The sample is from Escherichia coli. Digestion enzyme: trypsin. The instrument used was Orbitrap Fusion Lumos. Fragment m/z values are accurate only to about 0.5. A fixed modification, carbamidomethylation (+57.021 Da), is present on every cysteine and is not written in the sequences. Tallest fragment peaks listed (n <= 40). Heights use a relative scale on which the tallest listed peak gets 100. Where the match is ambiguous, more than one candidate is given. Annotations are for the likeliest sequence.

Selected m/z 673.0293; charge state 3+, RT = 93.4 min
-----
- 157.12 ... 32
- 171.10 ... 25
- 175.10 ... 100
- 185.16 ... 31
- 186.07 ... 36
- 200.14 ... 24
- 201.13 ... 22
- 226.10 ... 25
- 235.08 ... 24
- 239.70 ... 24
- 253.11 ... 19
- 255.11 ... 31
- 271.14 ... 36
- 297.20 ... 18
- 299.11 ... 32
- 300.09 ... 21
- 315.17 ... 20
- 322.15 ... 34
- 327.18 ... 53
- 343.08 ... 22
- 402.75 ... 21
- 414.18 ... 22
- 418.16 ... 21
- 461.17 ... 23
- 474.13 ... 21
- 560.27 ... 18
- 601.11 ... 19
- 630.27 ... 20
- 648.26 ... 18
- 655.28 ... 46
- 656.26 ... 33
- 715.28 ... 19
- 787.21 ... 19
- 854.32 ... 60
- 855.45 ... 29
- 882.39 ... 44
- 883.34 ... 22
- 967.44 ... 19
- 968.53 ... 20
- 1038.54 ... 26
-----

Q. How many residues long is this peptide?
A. A total of 17 residues.

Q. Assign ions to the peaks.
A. y1 +R at 175.10 | y3²⁺ +FR at 239.70 | y4²⁺ +D at 297.20 | y6²⁺ +PN at 402.75 | b2 +LA at 185.16 | b3 +N at 299.11 | b8 at 882.39 | y3-NH3 at 461.17 | a3 at 271.14 | a2 or y1-H2O at 157.12 | b8 M+1 at 883.34

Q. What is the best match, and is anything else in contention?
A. LANLREQGIAFPNDFRR
Confidence in the match: 99%
Other candidates: none found

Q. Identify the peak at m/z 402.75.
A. Assignment for m/z 402.75: y6²⁺, i.e. the last 6 residues (PNDFRR), charge 2+.

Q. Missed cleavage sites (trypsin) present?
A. 2: after R5 and R16.

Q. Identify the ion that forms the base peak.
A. m/z 175.10 is labelled y1, which refers to the last residue (R), charge 1+.